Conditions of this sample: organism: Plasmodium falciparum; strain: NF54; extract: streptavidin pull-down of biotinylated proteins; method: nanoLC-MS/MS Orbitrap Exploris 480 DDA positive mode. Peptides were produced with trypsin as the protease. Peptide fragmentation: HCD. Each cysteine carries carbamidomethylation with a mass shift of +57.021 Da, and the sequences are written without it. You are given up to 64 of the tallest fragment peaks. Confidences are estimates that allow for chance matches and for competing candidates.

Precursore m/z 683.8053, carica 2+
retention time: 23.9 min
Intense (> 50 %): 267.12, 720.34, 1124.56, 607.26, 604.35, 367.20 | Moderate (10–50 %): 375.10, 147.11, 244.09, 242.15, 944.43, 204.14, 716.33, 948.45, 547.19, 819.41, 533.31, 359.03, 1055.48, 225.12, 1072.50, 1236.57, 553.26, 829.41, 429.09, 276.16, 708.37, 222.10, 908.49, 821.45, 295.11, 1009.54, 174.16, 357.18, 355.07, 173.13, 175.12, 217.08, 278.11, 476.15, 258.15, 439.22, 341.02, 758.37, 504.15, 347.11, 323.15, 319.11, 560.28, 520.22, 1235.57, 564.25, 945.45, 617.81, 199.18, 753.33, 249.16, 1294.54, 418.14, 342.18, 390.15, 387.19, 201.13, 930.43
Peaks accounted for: y1 = 147.11, y2-18 = 258.15, a2 = 267.12, y2 = 276.16, b2 = 295.11, int(QDI) = 357.18, y3 = 439.22, y4 = 553.26, y5 = 716.33, y6 = 829.41, y7 = 944.43, y8-17 = 1055.48, y8 = 1072.50, y9 = 1235.57
Proposed sequence: MYQDIYNYEK, near certain, 99%
PTMs: none
Formula: C62H87N13O20S
Calculated mass: 1365.5911 Da
Precursor mass error: +3.6 ppm
Share of listed intensity explained: 26%
Cleavages seen: 9 of 9
Cleavage: one end was not made by the enzyme